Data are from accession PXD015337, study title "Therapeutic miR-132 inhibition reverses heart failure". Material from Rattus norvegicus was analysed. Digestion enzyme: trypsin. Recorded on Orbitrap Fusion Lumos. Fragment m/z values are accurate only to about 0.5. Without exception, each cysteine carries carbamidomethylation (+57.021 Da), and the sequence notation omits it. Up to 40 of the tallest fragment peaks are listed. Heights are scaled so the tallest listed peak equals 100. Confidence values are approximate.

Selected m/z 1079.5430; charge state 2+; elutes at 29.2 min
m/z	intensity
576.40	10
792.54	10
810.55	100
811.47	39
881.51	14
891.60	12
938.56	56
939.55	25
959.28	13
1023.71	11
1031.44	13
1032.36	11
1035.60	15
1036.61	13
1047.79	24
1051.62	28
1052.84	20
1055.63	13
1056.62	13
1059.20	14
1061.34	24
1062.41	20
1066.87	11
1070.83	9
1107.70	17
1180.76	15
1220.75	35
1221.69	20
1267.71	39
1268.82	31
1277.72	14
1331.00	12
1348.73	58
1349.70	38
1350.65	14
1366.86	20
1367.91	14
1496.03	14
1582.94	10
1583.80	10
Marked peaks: 576.40 -> y6, 810.55 -> y8 +PH, 881.51 -> y9 +A, 938.56 -> y10 +G, 1051.62 -> y11 +L, 1180.76 -> y12 +E, 1267.71 -> y13 +S, 1366.86 -> y14 +V, 959.28 -> y18++, 891.60 -> b7, 1107.70 -> b9 +SE, 1220.75 -> b10 +L, 1277.72 -> b11 +G, 1348.73 -> b12 +A, 1582.94 -> b14 +PH, 792.54 -> b6 or y8-H2O, 1070.83 -> prec-H2O++, 811.47 -> y8 iso1, 939.55 -> y10 iso1, 1221.69 -> b10 iso1, 1268.82 -> y13 iso1, 1349.70 -> b12 iso1, 1367.91 -> y14 iso1, 1583.80 -> b14 iso1
Likeliest peptide: IKEEYEVSELGAPHGSASVR
Assignment confidence: high
Molecular formula: C93H148N26O33
Theoretical neutral mass: 2157.0702 Da
Matched intensity: 72%
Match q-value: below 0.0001
Precursor neutral mass: 2157.071 Da
Order not fixed by the main ion series: I1-K2, E3-E6, P13-H14, G15-R20